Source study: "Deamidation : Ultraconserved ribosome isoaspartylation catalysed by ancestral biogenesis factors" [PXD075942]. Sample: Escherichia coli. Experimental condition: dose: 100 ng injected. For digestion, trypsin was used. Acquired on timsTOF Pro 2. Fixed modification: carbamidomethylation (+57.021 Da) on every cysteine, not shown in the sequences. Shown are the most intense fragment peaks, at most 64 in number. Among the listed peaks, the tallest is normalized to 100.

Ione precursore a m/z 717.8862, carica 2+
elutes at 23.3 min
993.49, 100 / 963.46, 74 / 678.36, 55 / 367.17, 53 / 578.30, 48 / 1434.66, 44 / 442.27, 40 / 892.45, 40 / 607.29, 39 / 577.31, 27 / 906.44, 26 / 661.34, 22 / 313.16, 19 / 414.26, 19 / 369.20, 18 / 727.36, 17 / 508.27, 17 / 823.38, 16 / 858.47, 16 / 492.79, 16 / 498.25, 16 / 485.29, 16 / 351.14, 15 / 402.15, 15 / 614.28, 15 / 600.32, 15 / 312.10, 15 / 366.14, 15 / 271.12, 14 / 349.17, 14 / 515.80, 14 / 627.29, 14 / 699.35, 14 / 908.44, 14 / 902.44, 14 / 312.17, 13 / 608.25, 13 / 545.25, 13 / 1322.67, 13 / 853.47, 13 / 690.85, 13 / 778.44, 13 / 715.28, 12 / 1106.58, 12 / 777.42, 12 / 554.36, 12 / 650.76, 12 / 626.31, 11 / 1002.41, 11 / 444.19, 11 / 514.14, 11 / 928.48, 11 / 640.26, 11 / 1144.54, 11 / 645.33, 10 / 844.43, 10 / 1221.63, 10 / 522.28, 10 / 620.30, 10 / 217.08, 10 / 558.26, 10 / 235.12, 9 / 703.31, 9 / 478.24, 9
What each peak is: 367.17: y(3) +PHN, 577.31: y(5) +PI, 678.36: y(6) +T, 777.42: y(7) +V, 892.45: y(8) +D, 993.49: y(9) +T, 1106.58: y(10) +I, 661.34: y(12)++ +TN, 442.27: b(4), 858.47: b(8)
Proposed peptide: ITNITDVTPIPHN [0.99]
Elemental formula: C63H103N17O21 | Error: +4.5 ppm | Share of listed intensity explained: 30% | Bonds covered: 8 of 12 | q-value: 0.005 | Protein: Small ribosomal subunit protein uS11 (rpsK, P0A7S1) | Position in protein: 107-119 | Protein's organism: Escherichia coli | Peptide ends: one end was not made by the enzyme